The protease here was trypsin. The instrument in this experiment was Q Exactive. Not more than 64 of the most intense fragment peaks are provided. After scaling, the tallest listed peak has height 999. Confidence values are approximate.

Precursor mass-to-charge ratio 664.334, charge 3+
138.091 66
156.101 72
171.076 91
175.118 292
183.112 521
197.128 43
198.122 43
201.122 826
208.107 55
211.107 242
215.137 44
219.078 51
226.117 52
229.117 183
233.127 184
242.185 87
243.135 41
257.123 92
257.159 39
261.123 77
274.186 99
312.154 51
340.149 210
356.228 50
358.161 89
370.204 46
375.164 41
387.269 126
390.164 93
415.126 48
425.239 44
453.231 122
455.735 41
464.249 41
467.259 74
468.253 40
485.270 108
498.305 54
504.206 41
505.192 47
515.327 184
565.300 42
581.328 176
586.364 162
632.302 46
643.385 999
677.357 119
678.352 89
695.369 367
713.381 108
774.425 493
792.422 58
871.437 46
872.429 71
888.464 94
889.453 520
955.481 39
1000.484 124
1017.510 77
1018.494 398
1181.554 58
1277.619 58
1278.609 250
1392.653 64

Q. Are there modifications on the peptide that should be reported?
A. Yep: deamidation on N10.

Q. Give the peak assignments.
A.
175.118 y1
274.186 y2
387.269 y3
515.327 y4
586.364 y5
643.385 y6
774.425 y7
889.453 y8
1018.494 y9
1181.554 y10
1278.609 y11
1392.653 y12
229.117 b2
358.161 b3
713.381 b6
257.159 y2-NH3
498.305 y4-NH3
872.429 y8-NH3
1000.484 y9-H2O
211.107 b2-H2O
340.149 b3-H2O
453.231 b4-H2O
581.328 b5-H2O
695.369 b6-H2O
792.422 b7-H2O
955.481 b8-H2O
201.122 a2
215.137 EL-CO internal
233.127 PY-CO internal
242.185 LK internal
243.135 EL internal
257.123 GAQ internal
261.123 PY internal
356.228 LKN internal
370.204 GAQL internal
375.164 NPY internal
390.164 PYE internal
485.270 ELKN internal
504.206 NPYE internal
505.192 PYEN[Deamidated] internal

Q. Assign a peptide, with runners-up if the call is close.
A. EVELKNPYEN[Deamidated]MGAQLVR
Confidence: 99%

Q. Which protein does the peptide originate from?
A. Chaperonin GroEL (groEL, A0A0K2G9S5), residues 58 to 74.

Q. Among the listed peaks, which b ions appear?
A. b2, b3 and b6.

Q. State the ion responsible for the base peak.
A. The m/z 643.385 peak is y6, meaning the last 6 residues (GAQLVR), charge 1+.